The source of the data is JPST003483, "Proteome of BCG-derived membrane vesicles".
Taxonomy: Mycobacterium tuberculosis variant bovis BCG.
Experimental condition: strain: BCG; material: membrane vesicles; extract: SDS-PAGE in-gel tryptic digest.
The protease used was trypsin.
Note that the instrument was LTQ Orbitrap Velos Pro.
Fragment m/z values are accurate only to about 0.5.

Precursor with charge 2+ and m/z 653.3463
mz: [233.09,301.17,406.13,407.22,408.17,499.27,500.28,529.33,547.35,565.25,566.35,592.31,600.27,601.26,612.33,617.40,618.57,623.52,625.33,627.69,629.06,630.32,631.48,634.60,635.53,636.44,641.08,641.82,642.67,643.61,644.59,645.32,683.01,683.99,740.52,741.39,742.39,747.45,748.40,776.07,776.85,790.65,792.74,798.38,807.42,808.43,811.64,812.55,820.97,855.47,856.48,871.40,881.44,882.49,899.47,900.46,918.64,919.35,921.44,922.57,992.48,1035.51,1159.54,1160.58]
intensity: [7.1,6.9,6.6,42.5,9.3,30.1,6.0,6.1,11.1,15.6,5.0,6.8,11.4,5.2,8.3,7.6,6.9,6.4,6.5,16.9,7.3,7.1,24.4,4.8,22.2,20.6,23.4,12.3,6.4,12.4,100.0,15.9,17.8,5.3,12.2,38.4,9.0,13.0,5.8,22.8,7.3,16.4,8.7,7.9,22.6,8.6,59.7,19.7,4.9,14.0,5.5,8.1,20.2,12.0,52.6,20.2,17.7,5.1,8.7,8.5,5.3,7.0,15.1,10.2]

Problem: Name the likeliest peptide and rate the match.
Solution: NRLDLEGTPYK [very strong, 99%]

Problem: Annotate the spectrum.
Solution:
m/z 407.22: y3
m/z 408.17: y3 M+1
m/z 499.27: b4
m/z 500.28: b4 M+1
m/z 565.25: y5
m/z 566.35: y5 M+1
m/z 612.33: b5
m/z 644.59: p-18^2+
m/z 741.39: b6
m/z 742.39: b6 M+1
m/z 798.38: b7
m/z 807.42: y7
m/z 808.43: y7 M+1
m/z 881.44: b8-18
m/z 882.49: b8-18 M+1
m/z 899.47: b8
m/z 900.46: b8 M+1
m/z 1035.51: y9
m/z 1159.54: b10
m/z 1160.58: b10 M+1

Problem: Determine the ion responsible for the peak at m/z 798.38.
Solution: Peak m/z 798.38 -> b7: the first 7 residues (NRLDLEG), charge 1+.